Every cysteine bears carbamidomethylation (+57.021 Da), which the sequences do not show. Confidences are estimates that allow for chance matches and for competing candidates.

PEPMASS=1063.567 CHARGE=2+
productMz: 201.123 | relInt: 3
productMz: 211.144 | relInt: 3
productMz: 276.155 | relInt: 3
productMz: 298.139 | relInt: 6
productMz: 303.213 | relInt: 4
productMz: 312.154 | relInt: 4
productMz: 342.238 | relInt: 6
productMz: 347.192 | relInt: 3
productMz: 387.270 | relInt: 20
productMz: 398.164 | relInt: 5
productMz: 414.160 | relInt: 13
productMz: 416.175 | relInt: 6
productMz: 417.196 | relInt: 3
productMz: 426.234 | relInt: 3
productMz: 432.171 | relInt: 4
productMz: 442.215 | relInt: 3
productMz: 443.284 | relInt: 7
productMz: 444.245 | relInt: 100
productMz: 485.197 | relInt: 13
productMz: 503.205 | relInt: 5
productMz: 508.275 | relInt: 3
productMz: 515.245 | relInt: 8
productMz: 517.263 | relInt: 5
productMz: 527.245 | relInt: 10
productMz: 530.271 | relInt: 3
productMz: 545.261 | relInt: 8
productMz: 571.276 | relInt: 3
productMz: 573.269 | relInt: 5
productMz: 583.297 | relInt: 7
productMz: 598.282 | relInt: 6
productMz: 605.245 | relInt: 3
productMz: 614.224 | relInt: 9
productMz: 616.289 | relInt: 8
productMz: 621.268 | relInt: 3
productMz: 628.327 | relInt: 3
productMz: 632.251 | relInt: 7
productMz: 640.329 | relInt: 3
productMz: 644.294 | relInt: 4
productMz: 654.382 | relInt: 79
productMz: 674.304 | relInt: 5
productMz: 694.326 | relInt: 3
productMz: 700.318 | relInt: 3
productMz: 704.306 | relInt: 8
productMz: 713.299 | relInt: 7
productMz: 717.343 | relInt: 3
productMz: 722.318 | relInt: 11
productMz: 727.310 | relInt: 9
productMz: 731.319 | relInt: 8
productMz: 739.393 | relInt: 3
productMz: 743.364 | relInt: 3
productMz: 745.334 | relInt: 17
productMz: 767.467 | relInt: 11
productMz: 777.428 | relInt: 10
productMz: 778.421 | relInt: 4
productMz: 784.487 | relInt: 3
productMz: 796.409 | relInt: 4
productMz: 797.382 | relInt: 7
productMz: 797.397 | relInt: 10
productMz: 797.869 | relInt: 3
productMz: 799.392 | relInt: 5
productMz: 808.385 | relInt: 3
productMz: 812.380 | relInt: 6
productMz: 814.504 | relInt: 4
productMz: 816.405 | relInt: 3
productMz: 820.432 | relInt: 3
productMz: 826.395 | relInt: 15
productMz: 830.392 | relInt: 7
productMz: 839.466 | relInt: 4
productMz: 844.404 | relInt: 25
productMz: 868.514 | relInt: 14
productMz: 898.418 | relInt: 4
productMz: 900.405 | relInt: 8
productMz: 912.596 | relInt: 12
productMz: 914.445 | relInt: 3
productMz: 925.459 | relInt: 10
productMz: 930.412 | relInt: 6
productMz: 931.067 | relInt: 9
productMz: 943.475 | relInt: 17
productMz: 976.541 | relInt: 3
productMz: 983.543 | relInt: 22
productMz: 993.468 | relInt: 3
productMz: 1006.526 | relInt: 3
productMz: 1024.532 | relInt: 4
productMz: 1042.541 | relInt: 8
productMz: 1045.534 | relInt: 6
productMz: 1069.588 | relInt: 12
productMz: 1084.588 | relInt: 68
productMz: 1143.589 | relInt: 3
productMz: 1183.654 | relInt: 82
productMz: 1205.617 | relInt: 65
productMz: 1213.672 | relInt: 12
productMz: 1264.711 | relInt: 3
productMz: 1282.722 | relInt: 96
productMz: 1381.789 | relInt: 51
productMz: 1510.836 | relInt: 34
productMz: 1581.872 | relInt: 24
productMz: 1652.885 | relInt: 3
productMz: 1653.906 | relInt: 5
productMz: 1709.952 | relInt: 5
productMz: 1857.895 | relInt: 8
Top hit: LSESGAAEVVVTDTLPIPAEK [0.99]
Modifications: none; Intensity explained: 63%; Cleavages seen: 15 of 20; From protein: Ribose-phosphate pyrophosphokinase (prs, A0A0V8RSJ5); Residues: 271-291; Organism: Schaalia odontolytica; Neutral mass: 2125.119 Da
Ions assigned: 201.123 b(2), 211.144 internal LP, 276.155 y(2), 298.139 internal PAE, 312.154 b(3)-H2O, 347.192 y(3), 417.196 b(4), 426.234 y(4)-H2O, 444.245 y(4), 508.275 internal PIPAE, 517.263 a(6), 527.245 b(6)-H2O, 545.261 b(6), 598.282 b(7)-H2O, 616.289 b(7), 654.382 y(6), 717.343 a(8), 745.334 b(8), 767.467 y(7), 816.405 a(9), 826.395 b(9)-H2O, 844.404 b(9), 868.514 y(8), 925.459 b(10)-H2O, 943.475 b(10), 983.543 y(9), 1024.532 b(11)-H2O, 1042.541 b(11), 1084.588 y(10), 1143.589 b(12), 1183.654 y(11), 1264.711 y(12)-H2O, 1282.722 y(12), 1381.789 y(13), 1510.836 y(14), 1581.872 y(15)

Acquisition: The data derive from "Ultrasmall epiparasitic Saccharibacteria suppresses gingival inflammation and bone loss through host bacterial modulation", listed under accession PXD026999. Organism: Schaalia odontolytica. Protease for the digest: trypsin. Acquisition was done on Orbitrap Fusion.